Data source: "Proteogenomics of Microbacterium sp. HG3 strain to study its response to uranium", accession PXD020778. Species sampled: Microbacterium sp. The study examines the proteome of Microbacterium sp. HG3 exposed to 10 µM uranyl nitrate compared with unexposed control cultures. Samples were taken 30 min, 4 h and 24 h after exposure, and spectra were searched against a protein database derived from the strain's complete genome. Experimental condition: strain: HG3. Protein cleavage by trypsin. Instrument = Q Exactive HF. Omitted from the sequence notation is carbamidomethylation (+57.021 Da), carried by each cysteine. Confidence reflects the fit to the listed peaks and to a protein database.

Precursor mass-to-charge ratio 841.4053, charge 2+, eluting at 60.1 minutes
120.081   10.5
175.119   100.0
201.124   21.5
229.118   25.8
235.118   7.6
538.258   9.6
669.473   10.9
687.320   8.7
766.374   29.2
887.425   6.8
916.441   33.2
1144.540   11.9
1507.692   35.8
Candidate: DLLSDRTDVEFTDR
ID confidence: 90%
Molecular formula: C70H112N20O28 | Error: +0.3 ppm | Intensity explained: 89% | Bond coverage: 4 of 13 | Observed mass: 1680.796 Da
Annotation:
120.081   10.5 <immonium F>
175.119   100.0 <y1>
201.124   21.5 <a2>
229.118   25.8 <b2>
235.118   7.6 <unknown>
538.258   9.6 <y4>
669.473   10.9 <unknown>
687.320   8.7 <unknown>
766.374   29.2 <y6>
887.425   6.8 <unknown>
916.441   33.2 <b8>
1144.540   11.9 <b10>
1507.692   35.8 <b13>